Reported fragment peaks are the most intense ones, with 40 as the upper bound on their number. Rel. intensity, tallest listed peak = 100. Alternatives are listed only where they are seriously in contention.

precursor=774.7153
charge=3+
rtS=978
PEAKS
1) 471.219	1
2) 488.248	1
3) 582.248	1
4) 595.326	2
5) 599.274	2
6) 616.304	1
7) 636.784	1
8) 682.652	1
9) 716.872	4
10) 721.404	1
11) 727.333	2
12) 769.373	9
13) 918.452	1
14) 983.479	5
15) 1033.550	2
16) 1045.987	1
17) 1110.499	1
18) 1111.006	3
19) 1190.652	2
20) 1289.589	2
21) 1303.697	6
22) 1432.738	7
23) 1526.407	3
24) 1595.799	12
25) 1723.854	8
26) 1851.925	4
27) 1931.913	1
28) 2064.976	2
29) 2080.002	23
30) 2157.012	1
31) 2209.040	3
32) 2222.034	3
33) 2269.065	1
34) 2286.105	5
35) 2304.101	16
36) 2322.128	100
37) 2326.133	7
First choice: LENNQQYENRPQSTSALTTK
Posterior probability: 99%
Modifications: none | Elemental formula: C96H156N30O37 | Calculated mass: 2321.1248 Da | Intensity explained: 76% | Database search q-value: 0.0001 | Protein match: TonB-dependent receptor (CCNA_00573, A0A0H3C423) | Position in protein: 362-381 | Taxon: Caulobacter vibrioides | Precursor neutral mass: 2321.124 Da | Order not shown by the fragments: P11-S13, T14-K20
What each peak is: 2322.128: parent, 2080.002: y18, 1595.799: y14, 1723.854: y15, 1432.738: y13, 1303.697: y12, 983.479: y17(2+), 1851.925: y16, 716.872: y13(2+), 2209.040: y19, 1289.589: b10, 595.326: y11(2+), 599.274: b5, 1033.550: y10, 727.333: b6, 721.404: y7, 582.248: b5-NH3, 471.219: b4, 636.784: b10-NH3(2+)

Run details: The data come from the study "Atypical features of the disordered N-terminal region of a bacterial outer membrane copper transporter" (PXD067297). The sample was prepared from Caulobacter vibrioides NA1000. Sample conditions: strain: NA1000; medium: PYE. Peptides were produced with trypsin as the protease. Acquired on timsTOF Pro.